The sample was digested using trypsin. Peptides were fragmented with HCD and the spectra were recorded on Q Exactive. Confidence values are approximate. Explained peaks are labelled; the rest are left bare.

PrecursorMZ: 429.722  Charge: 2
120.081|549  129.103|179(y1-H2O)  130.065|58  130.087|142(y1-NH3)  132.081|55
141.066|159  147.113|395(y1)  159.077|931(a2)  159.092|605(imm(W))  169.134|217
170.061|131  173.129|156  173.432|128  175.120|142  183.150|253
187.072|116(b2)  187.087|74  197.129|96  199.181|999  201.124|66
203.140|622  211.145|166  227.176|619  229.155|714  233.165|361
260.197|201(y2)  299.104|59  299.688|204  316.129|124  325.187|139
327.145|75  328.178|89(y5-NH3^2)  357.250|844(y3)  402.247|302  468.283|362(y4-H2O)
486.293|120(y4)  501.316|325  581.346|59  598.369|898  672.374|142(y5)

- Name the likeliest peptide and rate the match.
  DAWEPLK
Assignment confidence: 99%

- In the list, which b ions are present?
  b2.

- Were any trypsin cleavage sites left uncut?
  Zero.

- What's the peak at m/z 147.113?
  m/z 147.113 is y1: the last residue (K), charge 1+.

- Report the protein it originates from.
  T20H2.2 protein (T20H2.2, Q9LNU5), residues 58 to 64 (not unique: other genes encoding it, 4).